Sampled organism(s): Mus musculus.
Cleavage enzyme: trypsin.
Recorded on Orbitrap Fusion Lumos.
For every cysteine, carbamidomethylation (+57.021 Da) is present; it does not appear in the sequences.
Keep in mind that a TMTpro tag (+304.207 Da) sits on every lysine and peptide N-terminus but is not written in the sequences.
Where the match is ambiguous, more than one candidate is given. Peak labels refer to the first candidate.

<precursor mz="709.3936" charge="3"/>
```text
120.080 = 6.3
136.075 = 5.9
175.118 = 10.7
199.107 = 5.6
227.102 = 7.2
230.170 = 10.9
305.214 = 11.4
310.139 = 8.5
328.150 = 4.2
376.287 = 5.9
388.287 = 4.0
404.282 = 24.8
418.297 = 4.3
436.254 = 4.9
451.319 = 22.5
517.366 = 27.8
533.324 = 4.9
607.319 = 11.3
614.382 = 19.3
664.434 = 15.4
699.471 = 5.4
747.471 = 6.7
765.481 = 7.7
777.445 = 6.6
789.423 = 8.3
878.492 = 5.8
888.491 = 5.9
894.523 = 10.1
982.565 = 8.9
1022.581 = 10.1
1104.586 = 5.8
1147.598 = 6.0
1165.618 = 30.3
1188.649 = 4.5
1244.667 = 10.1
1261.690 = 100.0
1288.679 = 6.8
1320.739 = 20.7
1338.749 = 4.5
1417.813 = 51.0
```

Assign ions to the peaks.
120.080 [imm. F]; 136.075 [imm. Y]; 305.214 [tag ion]; 310.139 [int. PET-H2O]; 328.150 [int. PET]; 376.287 [a1+]; 404.282 [b1+]; 451.319 [y1+]; 517.366 [b2+]; 614.382 [y2+]; 664.434 [b3+]; 747.471 [b4-H2O+]; 765.481 [b4+]; 777.445 [y3+]; 878.492 [y4+]; 894.523 [b5+]; 1022.581 [b6+]; 1104.586 [y6+]

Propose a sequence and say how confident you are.
VLFTEQPETYYK [99%]